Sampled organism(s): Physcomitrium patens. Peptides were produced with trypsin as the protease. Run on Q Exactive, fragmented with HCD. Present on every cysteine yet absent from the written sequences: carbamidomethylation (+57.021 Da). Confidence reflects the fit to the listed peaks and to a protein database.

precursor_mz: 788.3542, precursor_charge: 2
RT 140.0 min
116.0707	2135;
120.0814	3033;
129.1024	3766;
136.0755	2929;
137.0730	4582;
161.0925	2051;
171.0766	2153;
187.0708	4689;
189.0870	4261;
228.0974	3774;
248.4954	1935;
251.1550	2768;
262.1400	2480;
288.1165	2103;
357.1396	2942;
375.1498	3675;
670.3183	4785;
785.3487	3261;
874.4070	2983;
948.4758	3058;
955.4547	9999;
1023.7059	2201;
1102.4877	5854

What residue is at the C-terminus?
K, lysine.

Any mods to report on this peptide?
Yes. Modification list: oxidation on M6.

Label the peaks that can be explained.
120.0814: imm(F)
129.1024: y1-H2O
161.0925: a2
171.0766: b2-H2O
187.0708: internal GE
189.0870: b2
228.0974: b3-H2O
262.1400: y2
288.1165: internal TGE
357.1396: b4-H2O
375.1498: b4
670.3183: y5
785.3487: y6
955.4547: y8
1102.4877: y9

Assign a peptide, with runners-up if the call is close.
1) STGEVM(ox)GIDFNFDK | 0.99